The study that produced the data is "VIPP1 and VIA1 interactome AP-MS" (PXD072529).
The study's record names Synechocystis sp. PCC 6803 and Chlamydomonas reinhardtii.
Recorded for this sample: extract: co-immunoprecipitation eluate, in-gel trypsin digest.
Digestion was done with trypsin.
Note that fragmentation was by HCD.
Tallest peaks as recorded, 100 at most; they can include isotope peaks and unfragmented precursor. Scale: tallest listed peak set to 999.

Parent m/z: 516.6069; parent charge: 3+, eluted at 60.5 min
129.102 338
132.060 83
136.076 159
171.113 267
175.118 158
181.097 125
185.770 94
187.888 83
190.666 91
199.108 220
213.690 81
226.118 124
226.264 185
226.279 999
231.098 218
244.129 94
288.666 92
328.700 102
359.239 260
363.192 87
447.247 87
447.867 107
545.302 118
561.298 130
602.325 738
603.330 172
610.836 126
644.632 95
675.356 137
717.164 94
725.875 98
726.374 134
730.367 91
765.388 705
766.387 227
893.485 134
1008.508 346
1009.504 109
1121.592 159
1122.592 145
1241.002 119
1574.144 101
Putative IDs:
- PTEVLDKYGADALR (0.99)
Chemical formula: C68H110N18O23 | From protein: isoleucine--tRNA ligase (CHLRE_16g651750v5, A8J9F3) | Position in protein: 635-648 | Taxon: Chlamydomonas reinhardtii | Measured neutral mass: 1546.799 Da | Termini: one end was not made by the enzyme
Labelled peaks: 175.118 [y1]; 359.239 [y3]; 545.302 [y5]; 602.325 [y6]; 765.388 [y7]; 893.485 [y8]; 447.247 [y8^2+]; 1008.508 [y9]; 1121.592 [y10]; 561.298 [y10^2+]; 610.836 [y11^2+]; 675.356 [y12^2+]; 725.875 [y13^2+]; 199.108 [b2]; 181.097 [b2-H2O]; 171.113 [a2]; 231.098 [internal TE]; 244.129 [internal DK]; 136.076 [imm Y]; 603.330 [y6 M+1]; 726.374 [y13^2+ M+1]; 766.387 [y7 M+1]; 1009.504 [y9 M+1]; 1122.592 [y10 M+1]